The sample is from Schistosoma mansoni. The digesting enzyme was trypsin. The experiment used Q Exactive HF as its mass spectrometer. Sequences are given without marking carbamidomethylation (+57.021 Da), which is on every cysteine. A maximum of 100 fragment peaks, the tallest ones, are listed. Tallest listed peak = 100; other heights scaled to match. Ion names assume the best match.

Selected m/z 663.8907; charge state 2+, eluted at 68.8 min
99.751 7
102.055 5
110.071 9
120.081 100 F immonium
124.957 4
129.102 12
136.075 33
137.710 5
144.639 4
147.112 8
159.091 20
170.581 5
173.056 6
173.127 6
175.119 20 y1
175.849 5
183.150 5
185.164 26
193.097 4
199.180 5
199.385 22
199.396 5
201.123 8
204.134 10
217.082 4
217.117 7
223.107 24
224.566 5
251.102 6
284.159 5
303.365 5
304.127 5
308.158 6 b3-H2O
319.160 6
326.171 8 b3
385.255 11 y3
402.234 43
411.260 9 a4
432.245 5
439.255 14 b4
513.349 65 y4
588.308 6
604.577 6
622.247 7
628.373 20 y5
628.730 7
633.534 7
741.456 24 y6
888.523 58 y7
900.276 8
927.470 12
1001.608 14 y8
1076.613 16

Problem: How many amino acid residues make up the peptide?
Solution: Number of residues: 11.

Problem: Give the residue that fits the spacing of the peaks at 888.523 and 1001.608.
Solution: That is a gap of 113.085, so it matches leucine or isoleucine (L/I) (residue mass 113.084).

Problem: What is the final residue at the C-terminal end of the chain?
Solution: R, that is, arginine.

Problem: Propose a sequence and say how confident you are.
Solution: {"[-17.0265]-QTLLFLDKPIR": 0.99}

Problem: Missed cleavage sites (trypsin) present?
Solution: No missed sites.